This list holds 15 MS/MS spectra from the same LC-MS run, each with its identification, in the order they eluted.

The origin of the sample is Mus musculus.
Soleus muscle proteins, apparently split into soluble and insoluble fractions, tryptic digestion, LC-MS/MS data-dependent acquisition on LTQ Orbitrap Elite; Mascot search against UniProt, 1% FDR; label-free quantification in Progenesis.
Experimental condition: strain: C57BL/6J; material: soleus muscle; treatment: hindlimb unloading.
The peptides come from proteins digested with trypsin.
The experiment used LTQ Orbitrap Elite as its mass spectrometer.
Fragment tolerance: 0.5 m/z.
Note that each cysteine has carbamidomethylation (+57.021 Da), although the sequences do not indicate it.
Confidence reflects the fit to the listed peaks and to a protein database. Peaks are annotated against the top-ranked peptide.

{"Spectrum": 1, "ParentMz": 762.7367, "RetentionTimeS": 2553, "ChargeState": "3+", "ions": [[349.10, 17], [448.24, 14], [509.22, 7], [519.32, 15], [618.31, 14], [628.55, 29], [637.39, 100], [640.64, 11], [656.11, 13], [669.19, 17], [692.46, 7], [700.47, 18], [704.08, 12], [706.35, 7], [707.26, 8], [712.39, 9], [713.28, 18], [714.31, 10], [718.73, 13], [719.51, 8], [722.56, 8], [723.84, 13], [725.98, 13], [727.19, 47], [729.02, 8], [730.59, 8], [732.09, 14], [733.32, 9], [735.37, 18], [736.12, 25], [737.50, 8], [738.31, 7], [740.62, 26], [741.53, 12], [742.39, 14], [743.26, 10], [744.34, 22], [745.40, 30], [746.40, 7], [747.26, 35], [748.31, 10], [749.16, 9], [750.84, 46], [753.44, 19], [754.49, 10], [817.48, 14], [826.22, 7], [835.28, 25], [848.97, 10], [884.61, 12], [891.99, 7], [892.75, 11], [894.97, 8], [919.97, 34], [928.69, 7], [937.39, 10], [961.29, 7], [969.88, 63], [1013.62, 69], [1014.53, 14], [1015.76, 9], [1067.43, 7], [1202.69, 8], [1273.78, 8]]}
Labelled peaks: y(3) 349.10; y(4) 448.24; y(5) 519.32; y(6) 618.31; y(12)^2 637.39; b(14)^2 656.11; b(15)^2 706.35; y(14)^2 735.37; y(7) 747.26; y(7) isotope 748.31; b(9) 817.48; b(17)^2 835.28; y(16)^2 848.97; b(18)^2 884.61; y(17)^2 892.75; b(19)^2 919.97; b(20)^2 969.88; y(12) 1273.78
Possible peptides:
* ASATTASKVPVPAETQEVAVSSR: 99%
Share of listed intensity explained: 38%; Bonds covered: 11 of 22; Organism: Mus musculus

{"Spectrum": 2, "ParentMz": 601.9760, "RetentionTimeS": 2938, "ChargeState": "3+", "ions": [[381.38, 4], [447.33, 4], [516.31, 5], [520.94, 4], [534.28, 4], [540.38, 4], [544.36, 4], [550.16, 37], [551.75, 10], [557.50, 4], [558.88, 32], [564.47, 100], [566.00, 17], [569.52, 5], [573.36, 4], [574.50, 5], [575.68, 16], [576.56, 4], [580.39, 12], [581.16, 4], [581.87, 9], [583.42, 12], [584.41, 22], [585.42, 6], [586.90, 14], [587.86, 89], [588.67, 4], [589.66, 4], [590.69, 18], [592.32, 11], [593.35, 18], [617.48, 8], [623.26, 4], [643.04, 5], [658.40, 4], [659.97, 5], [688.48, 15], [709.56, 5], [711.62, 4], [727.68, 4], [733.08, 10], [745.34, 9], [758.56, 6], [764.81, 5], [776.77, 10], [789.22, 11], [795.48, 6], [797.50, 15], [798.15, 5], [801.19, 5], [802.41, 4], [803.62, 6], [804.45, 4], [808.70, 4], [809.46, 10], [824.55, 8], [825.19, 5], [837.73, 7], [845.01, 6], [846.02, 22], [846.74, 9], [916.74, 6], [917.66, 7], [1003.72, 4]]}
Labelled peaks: nothing assigned
Possible peptides:
* (-17.03)-QTDSTTWVELATTVIR: 90%
Share of listed intensity explained: 0%; Bonds covered: 0 of 15; Organism: Mus musculus

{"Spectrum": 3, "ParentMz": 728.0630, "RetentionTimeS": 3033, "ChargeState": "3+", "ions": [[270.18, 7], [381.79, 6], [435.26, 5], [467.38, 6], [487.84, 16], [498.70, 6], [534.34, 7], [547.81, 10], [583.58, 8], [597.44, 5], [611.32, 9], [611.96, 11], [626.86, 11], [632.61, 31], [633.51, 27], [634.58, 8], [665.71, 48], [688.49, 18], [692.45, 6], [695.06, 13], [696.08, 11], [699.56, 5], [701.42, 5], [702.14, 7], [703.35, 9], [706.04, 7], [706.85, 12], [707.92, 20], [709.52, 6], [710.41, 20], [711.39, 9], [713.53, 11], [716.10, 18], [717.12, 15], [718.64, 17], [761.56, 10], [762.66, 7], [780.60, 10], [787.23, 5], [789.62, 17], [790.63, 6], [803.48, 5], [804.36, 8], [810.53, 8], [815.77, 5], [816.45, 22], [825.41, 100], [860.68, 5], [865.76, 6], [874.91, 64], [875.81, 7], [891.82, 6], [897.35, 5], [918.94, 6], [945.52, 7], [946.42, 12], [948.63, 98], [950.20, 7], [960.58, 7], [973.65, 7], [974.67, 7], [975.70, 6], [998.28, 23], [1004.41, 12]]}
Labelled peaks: b(3)-18 270.18; b(4) 435.26; b(5) 534.34; y(10)^2 547.81; y(16)^3 583.58; y(17)^3 632.61; y(18)^3 665.71; y(7) 761.56; y(14)-18^2 780.60; y(14)^2 789.62; y(15)^2 825.41; y(8) 860.68; y(16)^2 874.91
Possible peptides:
* TSVFVAEPKESFVKGTIQSK: 99%
Share of listed intensity explained: 35%; Bonds covered: 8 of 19; Organism: Mus musculus

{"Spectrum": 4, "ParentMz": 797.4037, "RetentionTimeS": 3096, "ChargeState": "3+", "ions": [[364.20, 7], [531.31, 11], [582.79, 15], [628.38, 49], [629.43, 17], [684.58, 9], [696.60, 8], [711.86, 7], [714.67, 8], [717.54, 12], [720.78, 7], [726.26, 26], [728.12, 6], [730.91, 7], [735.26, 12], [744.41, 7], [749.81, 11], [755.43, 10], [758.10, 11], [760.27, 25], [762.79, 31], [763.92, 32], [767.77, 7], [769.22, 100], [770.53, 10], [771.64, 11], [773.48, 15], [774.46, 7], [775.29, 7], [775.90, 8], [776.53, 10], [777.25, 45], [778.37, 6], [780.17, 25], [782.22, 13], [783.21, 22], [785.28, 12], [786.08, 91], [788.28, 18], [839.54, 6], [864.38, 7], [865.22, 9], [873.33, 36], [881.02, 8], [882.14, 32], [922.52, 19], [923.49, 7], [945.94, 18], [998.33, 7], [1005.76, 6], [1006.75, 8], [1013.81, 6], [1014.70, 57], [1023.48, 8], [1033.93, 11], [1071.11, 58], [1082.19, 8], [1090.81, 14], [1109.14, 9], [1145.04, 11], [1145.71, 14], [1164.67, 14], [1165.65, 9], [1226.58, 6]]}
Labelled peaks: b(3) 364.20; y(10)^2 582.79; b(12)^2 776.53; y(13)^2 or a(6) 788.28; y(7) 839.54; y(14)^2 or b(14)-18^2 881.02; y(15)^2 945.94; y(10) 1164.67; y(10) isotope 1165.65; b(9) 1226.58
Possible peptides:
* LHLHEWICHPDLQVNSHVR: 90%
Share of listed intensity explained: 10%; Bonds covered: 4 of 18; Organism: Mus musculus

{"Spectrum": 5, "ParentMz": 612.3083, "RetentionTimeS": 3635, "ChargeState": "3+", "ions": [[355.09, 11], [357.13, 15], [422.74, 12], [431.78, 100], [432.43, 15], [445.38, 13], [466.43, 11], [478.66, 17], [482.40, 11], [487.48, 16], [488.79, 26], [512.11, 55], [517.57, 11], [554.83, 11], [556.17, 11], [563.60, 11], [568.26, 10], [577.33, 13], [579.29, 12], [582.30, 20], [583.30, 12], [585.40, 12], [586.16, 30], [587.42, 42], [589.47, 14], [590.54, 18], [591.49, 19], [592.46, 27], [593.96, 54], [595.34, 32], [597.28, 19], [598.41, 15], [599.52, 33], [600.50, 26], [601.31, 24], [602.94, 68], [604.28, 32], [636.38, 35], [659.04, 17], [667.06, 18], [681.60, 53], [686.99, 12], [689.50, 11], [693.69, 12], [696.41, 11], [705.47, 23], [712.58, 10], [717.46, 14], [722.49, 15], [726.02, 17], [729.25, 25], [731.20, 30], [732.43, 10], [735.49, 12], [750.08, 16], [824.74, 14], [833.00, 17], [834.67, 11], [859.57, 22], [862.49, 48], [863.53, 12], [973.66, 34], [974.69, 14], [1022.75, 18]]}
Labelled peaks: y(7)^2 431.78; b(9)^2 487.48; y(8)^2 488.79; y(4) 579.29; y(5) 636.38; b(13)^2 693.69; b(7) 712.58; y(12)^2 726.02; y(14)^2 833.00; b(8) 859.57; y(7) 862.49; y(7) isotope 863.53; b(9) 973.66; b(9) isotope 974.69
Possible peptides:
* GLDVKQAFNPEGEFQR: 99%
Share of listed intensity explained: 27%; Bonds covered: 8 of 15; Organism: Mus musculus

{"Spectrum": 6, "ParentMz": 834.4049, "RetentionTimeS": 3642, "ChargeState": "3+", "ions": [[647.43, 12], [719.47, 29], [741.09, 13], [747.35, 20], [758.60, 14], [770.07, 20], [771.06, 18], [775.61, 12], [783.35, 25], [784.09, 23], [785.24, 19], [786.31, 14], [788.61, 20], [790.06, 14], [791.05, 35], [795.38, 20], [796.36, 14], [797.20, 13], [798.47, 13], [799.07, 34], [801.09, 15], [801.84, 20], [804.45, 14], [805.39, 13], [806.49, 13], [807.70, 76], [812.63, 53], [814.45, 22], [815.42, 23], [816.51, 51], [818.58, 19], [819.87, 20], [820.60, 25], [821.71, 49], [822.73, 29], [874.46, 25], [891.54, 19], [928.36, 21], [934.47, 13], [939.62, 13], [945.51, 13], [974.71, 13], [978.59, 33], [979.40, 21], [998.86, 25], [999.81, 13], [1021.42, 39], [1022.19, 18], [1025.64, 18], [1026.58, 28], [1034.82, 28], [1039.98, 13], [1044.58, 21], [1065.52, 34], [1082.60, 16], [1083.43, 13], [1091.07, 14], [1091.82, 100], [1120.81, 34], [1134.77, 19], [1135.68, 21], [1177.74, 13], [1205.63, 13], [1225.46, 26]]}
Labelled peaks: b(5) 647.43; y(6) 719.47; y(14)^2 741.09; y(15)^2 814.45; b(8) 874.46; y(8) 891.54; y(9) 978.59; y(9) isotope 979.40; b(9) 1021.42; y(10) 1065.52; b(11) 1205.63; y(11) 1225.46
Possible peptides:
* VRFEDGAVFLAACSSGDTDEVKK: 99%
Share of listed intensity explained: 19%; Bonds covered: 9 of 22; Organism: Mus musculus

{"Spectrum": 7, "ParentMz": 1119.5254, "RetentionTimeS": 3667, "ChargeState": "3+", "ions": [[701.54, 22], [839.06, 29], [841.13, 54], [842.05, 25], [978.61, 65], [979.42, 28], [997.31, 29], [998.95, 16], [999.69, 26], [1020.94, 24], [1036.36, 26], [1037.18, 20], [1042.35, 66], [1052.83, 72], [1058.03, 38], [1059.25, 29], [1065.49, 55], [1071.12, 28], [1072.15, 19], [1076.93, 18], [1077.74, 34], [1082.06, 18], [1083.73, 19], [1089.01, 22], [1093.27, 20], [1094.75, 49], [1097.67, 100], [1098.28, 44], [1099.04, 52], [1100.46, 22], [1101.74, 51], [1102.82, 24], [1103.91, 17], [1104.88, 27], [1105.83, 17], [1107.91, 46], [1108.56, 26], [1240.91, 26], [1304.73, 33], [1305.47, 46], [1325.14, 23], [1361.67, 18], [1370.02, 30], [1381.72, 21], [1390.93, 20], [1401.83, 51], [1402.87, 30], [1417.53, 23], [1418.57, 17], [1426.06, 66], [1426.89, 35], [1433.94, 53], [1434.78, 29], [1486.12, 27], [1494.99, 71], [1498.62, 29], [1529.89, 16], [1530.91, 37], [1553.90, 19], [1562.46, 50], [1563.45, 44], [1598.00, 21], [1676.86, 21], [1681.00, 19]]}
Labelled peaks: b(13)^2 701.54; b(15)^2 839.06; y(15)^2 978.61; b(25)^3 998.95; y(26)^3 1058.03; b(27)^3 1071.12; b(19)^2 1094.75; y(17)^2 1104.88; b(22)^2 1304.73; b(13) 1401.83; b(13) isotope 1402.87; y(23)^2 1426.06; b(24)^2 1433.94; y(25)^2 1529.89; b(26)^2 1562.46; b(15) 1676.86; y(13) 1681.00
Possible peptides:
* NALAHALQSSRHDCDLLREQYEEEQESK: 90%
Share of listed intensity explained: 29%; Bonds covered: 12 of 27; Organism: Mus musculus

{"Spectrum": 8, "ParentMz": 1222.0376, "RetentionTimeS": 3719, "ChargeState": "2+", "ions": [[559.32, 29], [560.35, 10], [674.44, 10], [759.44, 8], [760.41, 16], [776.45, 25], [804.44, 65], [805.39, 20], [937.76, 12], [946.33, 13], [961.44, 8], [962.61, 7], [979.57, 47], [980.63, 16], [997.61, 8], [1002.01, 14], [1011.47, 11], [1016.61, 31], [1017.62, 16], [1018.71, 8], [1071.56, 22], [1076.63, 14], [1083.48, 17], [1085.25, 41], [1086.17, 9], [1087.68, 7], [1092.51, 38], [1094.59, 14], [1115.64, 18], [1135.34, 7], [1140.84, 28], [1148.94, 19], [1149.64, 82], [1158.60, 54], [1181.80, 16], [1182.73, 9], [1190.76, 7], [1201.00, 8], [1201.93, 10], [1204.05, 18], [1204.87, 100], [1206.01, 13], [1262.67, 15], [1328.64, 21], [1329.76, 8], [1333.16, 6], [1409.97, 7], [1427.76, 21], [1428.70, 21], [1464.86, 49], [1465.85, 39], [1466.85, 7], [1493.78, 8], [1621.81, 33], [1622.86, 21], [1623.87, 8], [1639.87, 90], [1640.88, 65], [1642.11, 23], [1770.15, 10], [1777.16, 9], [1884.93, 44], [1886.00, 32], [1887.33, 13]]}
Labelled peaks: y(4) 559.32; y(4) isotope 560.35; y(5) 674.44; a(6) or b(13)^2 776.45; b(6) 804.44; y(16)^2 946.33; y(8) 979.57; y(8) isotope 980.63; b(8) 1016.61; b(8) isotope 1017.62; b(18)^2 1085.25; a(9) 1087.68; y(9) 1094.59; b(9) 1115.64; b(10) 1262.67; y(11) 1328.64; y(11) isotope 1329.76; y(12) 1427.76; y(12) isotope 1428.70; b(12) 1464.86; b(12) isotope 1465.85; b(14)-17 or y(14)-18 1621.81; y(14) 1639.87; y(14) isotope 1640.88; b(16) 1884.93; b(16) isotope 1886.00
Possible peptides:
* FIYENHPDVFSDSSMDHFQK: 99%
Share of listed intensity explained: 53%; Bonds covered: 10 of 19; Organism: Mus musculus

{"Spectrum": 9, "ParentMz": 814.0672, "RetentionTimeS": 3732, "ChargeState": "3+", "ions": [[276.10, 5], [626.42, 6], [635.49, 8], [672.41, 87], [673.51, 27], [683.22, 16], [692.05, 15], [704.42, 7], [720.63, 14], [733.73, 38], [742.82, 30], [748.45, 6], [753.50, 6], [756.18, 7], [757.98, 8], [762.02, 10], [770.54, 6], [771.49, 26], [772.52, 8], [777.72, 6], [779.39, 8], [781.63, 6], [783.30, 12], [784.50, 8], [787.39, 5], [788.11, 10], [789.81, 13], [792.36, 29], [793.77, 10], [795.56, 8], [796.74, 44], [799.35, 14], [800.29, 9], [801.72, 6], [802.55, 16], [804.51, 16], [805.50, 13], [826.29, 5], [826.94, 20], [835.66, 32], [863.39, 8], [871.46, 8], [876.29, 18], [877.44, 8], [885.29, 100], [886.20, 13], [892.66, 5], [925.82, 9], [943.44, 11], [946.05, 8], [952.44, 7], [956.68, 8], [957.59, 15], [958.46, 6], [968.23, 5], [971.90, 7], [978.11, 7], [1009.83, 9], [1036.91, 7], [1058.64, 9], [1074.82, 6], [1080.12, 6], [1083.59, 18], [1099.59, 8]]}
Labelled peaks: y(2) 276.10; b(10)^2 635.49; y(6) 672.41; y(6) isotope 673.51; b(11)^2 692.05; b(12)-18^2 733.73; b(12)^2 742.82; y(7)-18 753.50; y(7) 771.49; y(7) isotope 772.52; b(13)^2 835.66; b(14)^2 885.29; y(8) 957.59; y(8) isotope 958.46; y(9) 1058.64
Possible peptides:
* CLNVHRDCLTLTWVPPSDTR: 90%
Share of listed intensity explained: 44%; Bonds covered: 6 of 19; Organism: Mus musculus

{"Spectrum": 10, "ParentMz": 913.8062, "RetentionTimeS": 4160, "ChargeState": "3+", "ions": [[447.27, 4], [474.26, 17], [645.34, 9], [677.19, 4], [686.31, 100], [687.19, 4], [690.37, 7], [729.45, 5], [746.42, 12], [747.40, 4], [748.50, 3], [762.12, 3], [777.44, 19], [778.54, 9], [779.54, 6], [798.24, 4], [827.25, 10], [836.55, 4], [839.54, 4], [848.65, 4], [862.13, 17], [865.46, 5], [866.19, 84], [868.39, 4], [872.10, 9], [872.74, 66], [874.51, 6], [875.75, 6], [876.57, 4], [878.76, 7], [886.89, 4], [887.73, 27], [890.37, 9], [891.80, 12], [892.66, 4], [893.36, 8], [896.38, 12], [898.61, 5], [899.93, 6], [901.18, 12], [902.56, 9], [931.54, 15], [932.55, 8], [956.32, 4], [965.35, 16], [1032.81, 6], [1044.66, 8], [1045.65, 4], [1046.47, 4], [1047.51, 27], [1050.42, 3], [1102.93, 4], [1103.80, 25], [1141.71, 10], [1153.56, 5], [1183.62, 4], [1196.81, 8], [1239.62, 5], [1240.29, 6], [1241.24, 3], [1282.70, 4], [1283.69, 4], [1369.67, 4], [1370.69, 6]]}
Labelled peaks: y(5) 645.34; y(13)^2 686.31; y(6) 746.42; y(6) isotope 747.40; y(16)^2 836.55; b(16)^2 848.65; y(7) 874.51; b(17)-18^2 or b(17)-17^2 896.38; y(17)^2 901.18; y(8) 931.54; y(8) isotope 932.55; y(18)^2 965.35; y(9) 1044.66; y(9) isotope 1045.65; y(19)^2 1046.47; b(10) 1183.62; y(23)^2 1239.62; b(11) 1282.70; b(12) 1369.67; y(13) 1370.69
Possible peptides:
* NFSSVLYKEDVSPGTAIGKTPEMLR: 99%
Share of listed intensity explained: 33%; Bonds covered: 13 of 24; Organism: Mus musculus

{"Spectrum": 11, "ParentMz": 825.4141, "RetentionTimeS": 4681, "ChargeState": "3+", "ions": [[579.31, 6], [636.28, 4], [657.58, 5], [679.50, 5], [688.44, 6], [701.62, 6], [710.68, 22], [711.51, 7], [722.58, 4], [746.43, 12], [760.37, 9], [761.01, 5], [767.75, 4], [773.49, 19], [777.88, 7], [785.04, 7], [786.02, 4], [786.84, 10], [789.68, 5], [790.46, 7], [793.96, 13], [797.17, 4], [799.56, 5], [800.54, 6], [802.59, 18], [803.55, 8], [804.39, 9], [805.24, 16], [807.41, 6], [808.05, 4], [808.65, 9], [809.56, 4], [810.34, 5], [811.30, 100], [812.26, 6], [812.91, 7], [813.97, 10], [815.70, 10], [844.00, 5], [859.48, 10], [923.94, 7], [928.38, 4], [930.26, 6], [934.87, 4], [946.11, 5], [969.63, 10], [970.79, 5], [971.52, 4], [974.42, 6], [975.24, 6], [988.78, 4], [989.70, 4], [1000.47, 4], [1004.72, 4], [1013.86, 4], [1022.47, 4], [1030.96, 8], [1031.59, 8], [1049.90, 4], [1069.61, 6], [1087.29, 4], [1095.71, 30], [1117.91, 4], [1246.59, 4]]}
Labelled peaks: y(7)-17 773.49; y(7) 790.46; b(8) 928.38
Possible peptides:
* LM(+15.99)DLSHTNSVAELQETPGKM(+15.99)IK: 90%
Share of listed intensity explained: 5%; Bonds covered: 2 of 21; Organism: Mus musculus

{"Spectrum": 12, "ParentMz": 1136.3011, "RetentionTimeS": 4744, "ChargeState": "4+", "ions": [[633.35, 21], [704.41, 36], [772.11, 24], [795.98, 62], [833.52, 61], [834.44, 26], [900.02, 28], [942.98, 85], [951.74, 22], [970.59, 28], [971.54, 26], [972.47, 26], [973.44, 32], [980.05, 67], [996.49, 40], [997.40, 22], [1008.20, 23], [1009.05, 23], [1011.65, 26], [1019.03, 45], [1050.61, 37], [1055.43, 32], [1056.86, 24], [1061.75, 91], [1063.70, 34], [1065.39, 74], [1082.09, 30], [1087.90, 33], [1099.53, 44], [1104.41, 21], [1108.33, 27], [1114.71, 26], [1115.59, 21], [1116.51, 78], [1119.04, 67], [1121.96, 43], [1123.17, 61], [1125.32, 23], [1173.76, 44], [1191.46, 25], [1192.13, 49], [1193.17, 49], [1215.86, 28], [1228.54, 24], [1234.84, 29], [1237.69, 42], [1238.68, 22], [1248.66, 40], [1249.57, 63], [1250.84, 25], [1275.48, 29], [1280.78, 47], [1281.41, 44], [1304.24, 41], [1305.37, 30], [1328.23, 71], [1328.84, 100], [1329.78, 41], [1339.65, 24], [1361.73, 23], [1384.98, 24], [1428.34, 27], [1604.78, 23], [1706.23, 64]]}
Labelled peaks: y(6) 633.35; y(7) 704.41; b(20)^3 772.11; y(8) 833.52; y(8) isotope 834.44; y(9) 970.59; b(8) 972.47; b(17)^2 996.49; y(11) 1248.66; b(22)^2 1249.57; b(34)^3 1304.24; b(24)-18^2 1339.65; y(12) 1361.73; y(14) 1604.78
Possible peptides:
* RHEAFESDLAAHQDRVEHIAALAQELNELDYHEAASVNSR: 90%
Share of listed intensity explained: 19%; Bonds covered: 11 of 39; Organism: Mus musculus

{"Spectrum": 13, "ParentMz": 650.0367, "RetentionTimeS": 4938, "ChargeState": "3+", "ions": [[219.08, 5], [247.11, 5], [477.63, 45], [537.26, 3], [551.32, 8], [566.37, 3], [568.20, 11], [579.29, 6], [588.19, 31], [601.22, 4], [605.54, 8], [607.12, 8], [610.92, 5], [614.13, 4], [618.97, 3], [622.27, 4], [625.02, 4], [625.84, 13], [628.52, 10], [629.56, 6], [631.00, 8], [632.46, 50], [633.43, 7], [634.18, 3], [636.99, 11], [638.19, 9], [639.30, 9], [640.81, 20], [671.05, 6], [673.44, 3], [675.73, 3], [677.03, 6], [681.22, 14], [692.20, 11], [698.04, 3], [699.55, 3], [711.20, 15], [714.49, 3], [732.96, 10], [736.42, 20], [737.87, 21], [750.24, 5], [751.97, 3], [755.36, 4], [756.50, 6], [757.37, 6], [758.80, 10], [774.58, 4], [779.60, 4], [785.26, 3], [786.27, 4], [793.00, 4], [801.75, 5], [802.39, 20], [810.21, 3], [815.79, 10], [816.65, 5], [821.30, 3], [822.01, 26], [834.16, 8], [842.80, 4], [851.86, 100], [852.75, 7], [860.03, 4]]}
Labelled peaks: b(2) 247.11; y(14)^3 568.20; y(9)^2 or b(5) 588.19; b(12)^2 671.05; y(11)^2 681.22; y(12)^2 737.87; y(13)^2 802.39; y(14)^2 851.86
Possible peptides:
* FVVELADPKLEVKWFK: 90%
Share of listed intensity explained: 31%; Bonds covered: 5 of 15; Organism: Mus musculus

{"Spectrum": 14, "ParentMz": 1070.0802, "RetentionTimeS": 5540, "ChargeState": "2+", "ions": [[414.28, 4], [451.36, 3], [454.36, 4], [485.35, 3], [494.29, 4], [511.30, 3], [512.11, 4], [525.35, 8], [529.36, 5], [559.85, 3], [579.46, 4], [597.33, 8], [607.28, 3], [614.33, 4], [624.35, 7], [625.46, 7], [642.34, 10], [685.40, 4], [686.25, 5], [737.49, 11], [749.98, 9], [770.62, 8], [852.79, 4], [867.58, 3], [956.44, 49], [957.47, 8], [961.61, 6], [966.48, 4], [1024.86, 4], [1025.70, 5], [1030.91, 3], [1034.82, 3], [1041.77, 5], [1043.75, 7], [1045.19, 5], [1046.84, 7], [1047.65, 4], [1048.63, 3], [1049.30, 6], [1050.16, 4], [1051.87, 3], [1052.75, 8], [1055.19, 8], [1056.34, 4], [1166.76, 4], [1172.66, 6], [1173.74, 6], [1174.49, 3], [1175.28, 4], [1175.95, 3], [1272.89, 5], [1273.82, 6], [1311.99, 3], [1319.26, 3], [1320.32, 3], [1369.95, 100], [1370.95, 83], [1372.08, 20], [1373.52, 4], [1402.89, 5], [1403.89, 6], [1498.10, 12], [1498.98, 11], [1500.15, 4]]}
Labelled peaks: y(3) 454.36; b(5)-18 511.30; y(4) 525.35; b(5) 529.36; y(5)-17 607.28; a(6) 614.33; b(6)-17 625.46; b(6) 642.34; y(6) 737.49; b(7) 770.62; b(8) 867.58; y(17)^2 956.44; y(11) 1272.89; y(12) 1369.95; y(12) isotope 1370.95; b(13) 1402.89; b(13) isotope 1403.89; y(13) 1498.10
Possible peptides:
* LDGNEIKPPIPIDLVACFK: 99%
Share of listed intensity explained: 58%; Bonds covered: 8 of 18; Organism: Mus musculus

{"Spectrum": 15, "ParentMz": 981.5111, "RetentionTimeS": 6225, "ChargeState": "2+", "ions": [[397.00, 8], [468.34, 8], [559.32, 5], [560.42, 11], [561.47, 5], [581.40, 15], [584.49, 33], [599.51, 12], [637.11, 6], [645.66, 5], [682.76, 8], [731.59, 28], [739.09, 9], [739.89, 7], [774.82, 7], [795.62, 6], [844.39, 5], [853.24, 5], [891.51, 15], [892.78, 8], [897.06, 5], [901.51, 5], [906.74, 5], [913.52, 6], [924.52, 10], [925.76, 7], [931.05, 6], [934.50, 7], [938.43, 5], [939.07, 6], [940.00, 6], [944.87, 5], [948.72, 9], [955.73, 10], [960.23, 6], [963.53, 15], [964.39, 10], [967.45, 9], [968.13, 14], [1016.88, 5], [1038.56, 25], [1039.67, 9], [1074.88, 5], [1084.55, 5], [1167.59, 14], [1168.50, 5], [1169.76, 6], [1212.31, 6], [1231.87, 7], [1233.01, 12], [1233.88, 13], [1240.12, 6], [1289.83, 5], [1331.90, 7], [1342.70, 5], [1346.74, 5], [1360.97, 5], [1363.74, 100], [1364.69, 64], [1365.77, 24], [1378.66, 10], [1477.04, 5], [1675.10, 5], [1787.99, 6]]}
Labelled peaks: b(5)-18 468.34; b(6)-18 581.40; y(5) or y(9)^2 584.49; b(6) 599.51; y(6) 731.59; y(12)^2 739.09; b(8) 795.62; y(14)^2 853.24; y(7) 891.51; b(9) 924.52; y(8) 1038.56; y(8) isotope 1039.67; y(9) 1167.59; y(9) isotope 1168.50; y(11)-17 1346.74; y(11) 1363.74; y(11) isotope 1364.69; b(12) 1378.66; b(16) 1787.99
Possible peptides:
* ASVLDLPVEFCFPAQLR: 99%
Share of listed intensity explained: 53%; Bonds covered: 9 of 16; Organism: Mus musculus